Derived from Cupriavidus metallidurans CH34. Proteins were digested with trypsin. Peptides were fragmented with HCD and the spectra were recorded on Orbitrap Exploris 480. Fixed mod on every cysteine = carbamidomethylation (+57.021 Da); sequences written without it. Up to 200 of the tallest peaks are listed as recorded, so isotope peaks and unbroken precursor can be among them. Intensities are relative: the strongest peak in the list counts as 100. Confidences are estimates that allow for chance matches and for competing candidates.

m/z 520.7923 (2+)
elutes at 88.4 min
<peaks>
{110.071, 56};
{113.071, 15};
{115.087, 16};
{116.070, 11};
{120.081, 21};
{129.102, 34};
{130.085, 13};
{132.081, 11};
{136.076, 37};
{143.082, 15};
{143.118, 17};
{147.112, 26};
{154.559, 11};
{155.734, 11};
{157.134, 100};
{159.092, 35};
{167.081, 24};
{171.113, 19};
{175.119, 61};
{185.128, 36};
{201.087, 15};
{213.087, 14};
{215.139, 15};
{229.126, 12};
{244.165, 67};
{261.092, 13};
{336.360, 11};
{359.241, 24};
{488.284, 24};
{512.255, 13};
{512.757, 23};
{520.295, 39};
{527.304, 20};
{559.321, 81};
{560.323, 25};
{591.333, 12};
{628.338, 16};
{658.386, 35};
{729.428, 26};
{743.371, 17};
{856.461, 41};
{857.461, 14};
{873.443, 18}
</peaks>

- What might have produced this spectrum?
  ALLDTPWPK
Certainty: very strong

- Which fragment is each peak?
  147.112,y(1) +K
244.165,y(2) +P
527.304,y(4) +PW
628.338,y(5) +T
743.371,y(6) +D
856.461,y(7) +L
185.128,b(2) +AL
129.102,y(1)-H2O
130.085,y(1)-NH3
157.134,a(2)
159.092,imm. W
857.461,y(7) isotope

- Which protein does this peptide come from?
  NRDE family protein (Rmet_1832, Q1LMB5), residues 161 to 169.

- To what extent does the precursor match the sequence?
  Expected m/z 520.7924; deviation -0.2 ppm.

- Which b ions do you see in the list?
  b2.

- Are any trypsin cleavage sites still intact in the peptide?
  Missed sites: 0.